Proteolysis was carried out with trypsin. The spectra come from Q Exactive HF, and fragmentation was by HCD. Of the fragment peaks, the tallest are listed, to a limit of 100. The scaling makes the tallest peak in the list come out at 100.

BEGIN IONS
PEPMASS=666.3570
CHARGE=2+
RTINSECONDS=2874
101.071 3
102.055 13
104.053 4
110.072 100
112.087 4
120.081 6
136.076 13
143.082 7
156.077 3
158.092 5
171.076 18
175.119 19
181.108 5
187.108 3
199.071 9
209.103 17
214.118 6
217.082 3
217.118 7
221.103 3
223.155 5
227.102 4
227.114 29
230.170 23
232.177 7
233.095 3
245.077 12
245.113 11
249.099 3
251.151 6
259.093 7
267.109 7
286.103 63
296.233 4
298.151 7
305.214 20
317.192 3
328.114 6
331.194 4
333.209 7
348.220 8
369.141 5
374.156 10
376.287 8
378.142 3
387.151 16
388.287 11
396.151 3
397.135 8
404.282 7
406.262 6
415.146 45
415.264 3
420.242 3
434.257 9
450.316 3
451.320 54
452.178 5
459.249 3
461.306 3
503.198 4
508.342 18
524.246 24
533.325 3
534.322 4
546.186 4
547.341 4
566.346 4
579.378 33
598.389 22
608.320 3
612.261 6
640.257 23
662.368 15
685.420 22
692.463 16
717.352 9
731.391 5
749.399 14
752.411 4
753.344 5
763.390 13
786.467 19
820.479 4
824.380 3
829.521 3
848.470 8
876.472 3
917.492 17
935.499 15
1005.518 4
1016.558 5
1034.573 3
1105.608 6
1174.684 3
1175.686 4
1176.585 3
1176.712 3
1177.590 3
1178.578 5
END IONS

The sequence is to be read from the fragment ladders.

The 2+ precursor ion, m/z 666.3570, has neutral mass 1330.699 Da.

b series, N-terminal end first, starting from the mass of a proton (1.007):
b1 434.257: +433.250 = E with the terminal +304.21
b2 547.341: +113.084 = L/I
b3 662.368: +115.027 = D
b4 749.399: +87.031 = S
b5 848.470: +99.071 = V
b6 935.499: +87.029 = S
b7 1034.573: +99.074 = V
b8 1105.608: +71.035 = A
Taking water and the last b ion from MH+ leaves 208.09 = perhaps A + H (order unknown)

Combined: [+304.2071]-ELDSVSVA<208.09>. These steps give only the mass of each gap. Each L may be isoleucine.

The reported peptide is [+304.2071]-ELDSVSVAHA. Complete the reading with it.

208.09 Da is HA, whose residues add up to 208.096.
Total: 1330.705 Da calculated, 1330.699 Da from the precursor.

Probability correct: 99%
Fragment matches: {"102.055": "imm E", "110.072": "imm H", "209.103": "y2-H2O", "227.114": "y2", "298.151": "y3", "305.214": "cleaved tag", "406.262": "a1", "434.257": "b1", "547.341": "b2", "662.368": "b3", "731.391": "b4-H2O", "749.399": "b4", "848.470": "b5", "917.492": "b6-H2O", "935.499": "b6", "1016.558": "b7-H2O", "1034.573": "b7", "1105.608": "b8"}